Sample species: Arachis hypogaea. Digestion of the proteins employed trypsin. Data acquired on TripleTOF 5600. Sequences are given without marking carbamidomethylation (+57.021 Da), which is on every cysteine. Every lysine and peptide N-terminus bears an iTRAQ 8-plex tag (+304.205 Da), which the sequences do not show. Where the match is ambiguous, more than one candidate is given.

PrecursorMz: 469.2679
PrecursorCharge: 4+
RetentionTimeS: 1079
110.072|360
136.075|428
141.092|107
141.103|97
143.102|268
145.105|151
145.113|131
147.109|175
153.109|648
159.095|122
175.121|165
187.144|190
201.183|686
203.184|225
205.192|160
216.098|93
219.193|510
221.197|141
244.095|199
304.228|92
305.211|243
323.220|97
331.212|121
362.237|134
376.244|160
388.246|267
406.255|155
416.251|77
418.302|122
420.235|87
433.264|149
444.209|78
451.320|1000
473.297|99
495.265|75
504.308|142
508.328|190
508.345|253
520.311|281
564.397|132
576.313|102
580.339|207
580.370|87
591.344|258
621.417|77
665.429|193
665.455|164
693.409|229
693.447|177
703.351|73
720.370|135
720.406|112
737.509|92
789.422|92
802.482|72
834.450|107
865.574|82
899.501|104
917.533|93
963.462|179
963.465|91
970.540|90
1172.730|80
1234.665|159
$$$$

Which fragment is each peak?
305.211: cleaved tag; 406.255: b1; 451.320: y1; 520.311: b2; 564.397: y2; 591.344: b3; 665.455: y3; 703.351: b4-NH3; 720.370: b4; 963.465: b6

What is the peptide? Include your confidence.
TNAENEFVTIK, very high

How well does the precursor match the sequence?
Referenced to the computed m/z of 469.2674, the error is +1.0 ppm.

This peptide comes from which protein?
Keratin, type II cytoskeletal 1 (KRT1, P04264, Homo sapiens), residues 278 to 288.